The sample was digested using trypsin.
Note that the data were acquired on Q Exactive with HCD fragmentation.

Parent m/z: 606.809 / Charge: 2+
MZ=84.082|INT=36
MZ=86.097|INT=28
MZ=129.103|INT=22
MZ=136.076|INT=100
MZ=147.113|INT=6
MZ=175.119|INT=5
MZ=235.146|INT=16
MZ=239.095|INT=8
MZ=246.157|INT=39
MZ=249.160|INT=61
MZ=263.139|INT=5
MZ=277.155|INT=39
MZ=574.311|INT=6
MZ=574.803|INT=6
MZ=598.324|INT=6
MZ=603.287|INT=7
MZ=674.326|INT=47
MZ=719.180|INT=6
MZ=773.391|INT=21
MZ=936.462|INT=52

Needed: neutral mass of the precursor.
First m/z − 1.00728, then × 2: 1211.603 Da.

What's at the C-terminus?
It is arginine (R).

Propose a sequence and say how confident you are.
YLYVANAGDAR
Certainty: 99%

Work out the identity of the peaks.
immonium L/I at 86.097; immonium Y at 136.076; y1 at 175.119; int. YV-CO at 235.146; y2 at 246.157; a2 at 249.160; int. YV at 263.139; b2 at 277.155; y6 at 603.287; y7 at 674.326; y8 at 773.391; y9 at 936.462